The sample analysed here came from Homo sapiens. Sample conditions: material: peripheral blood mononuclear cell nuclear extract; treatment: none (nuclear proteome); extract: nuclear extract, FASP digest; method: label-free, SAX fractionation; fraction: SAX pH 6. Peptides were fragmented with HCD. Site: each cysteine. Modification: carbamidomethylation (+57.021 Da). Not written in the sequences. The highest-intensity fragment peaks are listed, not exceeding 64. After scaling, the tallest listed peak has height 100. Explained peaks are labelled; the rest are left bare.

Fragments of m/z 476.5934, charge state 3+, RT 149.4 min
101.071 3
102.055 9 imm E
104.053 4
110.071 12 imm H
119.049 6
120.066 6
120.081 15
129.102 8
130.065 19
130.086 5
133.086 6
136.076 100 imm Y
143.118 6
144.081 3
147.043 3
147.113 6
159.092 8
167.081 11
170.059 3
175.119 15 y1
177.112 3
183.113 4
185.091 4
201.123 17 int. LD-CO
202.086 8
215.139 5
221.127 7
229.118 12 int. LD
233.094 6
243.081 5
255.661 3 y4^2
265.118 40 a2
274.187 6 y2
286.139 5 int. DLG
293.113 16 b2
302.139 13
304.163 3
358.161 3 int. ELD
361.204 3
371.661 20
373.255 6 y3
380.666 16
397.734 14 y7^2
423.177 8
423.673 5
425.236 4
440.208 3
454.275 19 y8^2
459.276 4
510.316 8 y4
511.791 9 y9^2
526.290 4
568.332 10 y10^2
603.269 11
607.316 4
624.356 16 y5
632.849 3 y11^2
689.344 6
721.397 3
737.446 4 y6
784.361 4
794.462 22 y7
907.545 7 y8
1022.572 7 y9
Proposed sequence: YELDLGLNHVVR
Certainty: 99%
Intensity explained: 58%
From protein: Splicing factor 3B subunit 3 (SF3B3, Q15393)
Protein positions: 211-222
Protein's organism: Homo sapiens
Order taken from the database: none